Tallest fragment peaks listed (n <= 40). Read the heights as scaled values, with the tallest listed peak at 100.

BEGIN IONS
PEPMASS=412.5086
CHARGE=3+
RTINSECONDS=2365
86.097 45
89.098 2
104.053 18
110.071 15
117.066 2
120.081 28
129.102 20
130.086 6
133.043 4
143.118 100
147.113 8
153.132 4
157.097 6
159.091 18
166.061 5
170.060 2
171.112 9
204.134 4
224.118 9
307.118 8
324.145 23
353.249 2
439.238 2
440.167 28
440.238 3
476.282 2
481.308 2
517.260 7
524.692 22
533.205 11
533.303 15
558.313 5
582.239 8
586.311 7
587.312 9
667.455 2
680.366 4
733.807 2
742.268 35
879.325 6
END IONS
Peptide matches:
1. GIWHC[+57.0215]GSC[+57.0215]MK (99%)
Modifications: carbamidomethylation on C5 and carbamidomethylation on C8
Bond coverage: 5 of 9
Source protein: Large ribosomal subunit protein eL43 (RPL37A, P61513)
Location: 53-62
Protein's organism: Homo sapiens
Residues the ladder does not order: G1-I2, G6-M9
Annotation: y1 +K 147.113; y5 582.239; y6 +C[+57.0215] 742.268; y7 +H 879.325; y7++ 440.167; y8++ +W 533.205; b2 +GI 171.112; y1-H2O 129.102; y1-NH3 130.086; y8-NH3++ 524.692; a2 143.118; int(WH) 324.145; imm(L/I) 86.097; imm(M) 104.053; imm(H) 110.071; imm(C(cam)) 133.043; imm(W) 159.091

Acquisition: The sample was prepared from Homo sapiens. Sample details: strain: HCA2-hTert; material: primary fibroblasts; genotype: ATG7 knockout; treatment: heavy SILAC labeling (13C6 Arg, 13C6 Lys); time: 4 days of labeling; medium: SILAC MEM with 15% dialyzed FBS; setting: confluent quiescent culture. Spectra were acquired by HCD fragmentation.